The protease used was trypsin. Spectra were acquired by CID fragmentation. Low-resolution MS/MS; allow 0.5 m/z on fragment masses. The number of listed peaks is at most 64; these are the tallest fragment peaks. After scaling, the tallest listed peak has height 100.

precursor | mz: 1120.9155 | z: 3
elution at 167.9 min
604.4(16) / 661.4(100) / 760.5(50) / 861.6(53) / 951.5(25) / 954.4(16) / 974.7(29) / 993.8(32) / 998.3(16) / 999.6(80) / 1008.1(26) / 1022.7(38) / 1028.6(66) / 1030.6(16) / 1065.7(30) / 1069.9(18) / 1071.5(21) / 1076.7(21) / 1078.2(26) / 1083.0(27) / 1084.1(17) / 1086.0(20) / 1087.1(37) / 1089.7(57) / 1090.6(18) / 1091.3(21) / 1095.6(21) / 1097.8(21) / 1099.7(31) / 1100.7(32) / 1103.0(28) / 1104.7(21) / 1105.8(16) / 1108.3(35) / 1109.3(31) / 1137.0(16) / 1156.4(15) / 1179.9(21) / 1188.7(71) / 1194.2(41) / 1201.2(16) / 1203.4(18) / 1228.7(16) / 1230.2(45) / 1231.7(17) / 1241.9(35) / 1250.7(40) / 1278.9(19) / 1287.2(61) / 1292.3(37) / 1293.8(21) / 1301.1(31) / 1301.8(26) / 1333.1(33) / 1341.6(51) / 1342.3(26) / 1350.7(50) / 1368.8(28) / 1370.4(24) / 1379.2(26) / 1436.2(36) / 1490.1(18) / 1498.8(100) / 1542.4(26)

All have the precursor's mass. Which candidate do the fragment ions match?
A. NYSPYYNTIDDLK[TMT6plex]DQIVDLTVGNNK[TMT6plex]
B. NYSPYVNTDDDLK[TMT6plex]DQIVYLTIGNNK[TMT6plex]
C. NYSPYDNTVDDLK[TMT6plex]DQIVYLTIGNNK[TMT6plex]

A; NYSPYYNTIDDLK[TMT6plex]DQIVDLTVGNNK[TMT6plex]. Matched b and y fragment ions: 27 for A, 12 for B and 13 for C.

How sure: almost certain, 99%
Assigned peaks:
604.4  y3
661.4  y4
760.5  y5
861.6  y6
951.5  y13++
974.7  y7
1008.1  y14++
1028.6  y23+++
1030.6  b15++
1065.7  y15++
1078.2  b16-H2O++
1083.0  y24+++
1087.1  b16++
1089.7  y8
1090.6  y8 isotope
1137.0  b17++
1179.9  y17++
1188.7  y9
1194.2  b18++
1230.2  y18++
1231.7  b10
1250.7  b19++
1287.2  y19++
1292.3  b20-H2O++
1301.1  b20++
1301.8  y10
1350.7  b21++
1368.8  y20++
1370.4  b22-H2O++
1379.2  b22++
1436.2  b23++
1498.8  y22++
1542.4  y23++